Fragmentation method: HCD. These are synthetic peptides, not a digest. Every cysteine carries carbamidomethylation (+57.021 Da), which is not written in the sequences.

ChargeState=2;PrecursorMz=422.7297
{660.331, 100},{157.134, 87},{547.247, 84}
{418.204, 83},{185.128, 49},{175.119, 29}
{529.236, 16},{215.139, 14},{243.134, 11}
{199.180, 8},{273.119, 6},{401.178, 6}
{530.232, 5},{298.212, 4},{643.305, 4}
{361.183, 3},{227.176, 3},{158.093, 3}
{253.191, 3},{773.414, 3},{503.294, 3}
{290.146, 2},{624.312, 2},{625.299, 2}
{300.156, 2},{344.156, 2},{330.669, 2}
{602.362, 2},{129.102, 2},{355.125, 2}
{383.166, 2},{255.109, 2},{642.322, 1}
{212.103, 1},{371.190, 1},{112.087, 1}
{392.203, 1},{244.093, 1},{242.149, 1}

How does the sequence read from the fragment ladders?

For the precursor at m/z 422.7297 in charge state 2+, the neutral mass is 843.445 Da.

Reading the y ions from the C-terminus, with water plus a proton (19.018) as the start:
y1 175.119: +156.101 = R
y2 290.146: +115.027 = D
y3 361.183: +71.037 = A
y4 418.204: +57.021 = G
y5 547.247: +129.043 = E
y6 660.331: +113.084 = L/I
y7 773.414: +113.083 = L/I
Subtract the last y ion from the whole peptide (MH+): 71.04 = A

Reading from the N-terminal end, the b series starts at a proton (1.007):
b2 185.128: +184.121 = maybe A + L/I; order not shown
b3 298.212: +113.084 = L/I

Assigned peptide ALLEGADR, theoretical mass 843.445 Da. These steps cannot tell L from I.

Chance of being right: 0.99
Matched peaks:
175.12	y1
290.15	y2
361.18	y3
418.20	y4
547.25	y5
660.33	y6
330.67	y6++
773.41	y7
185.13	b2
298.21	b3
158.09	y1-NH3
273.12	y2-NH3
344.16	y3-NH3
401.18	y4-NH3
529.24	y5-H2O
642.32	y6-H2O
643.31	y6-NH3
157.13	a2
199.18	int. LL-CO
215.14	int. LE-CO
227.18	int. LL
243.13	int. LE
244.09	int. GAD
300.16	int. LEG
371.19	int. LEGA
112.09	imm. R-NH3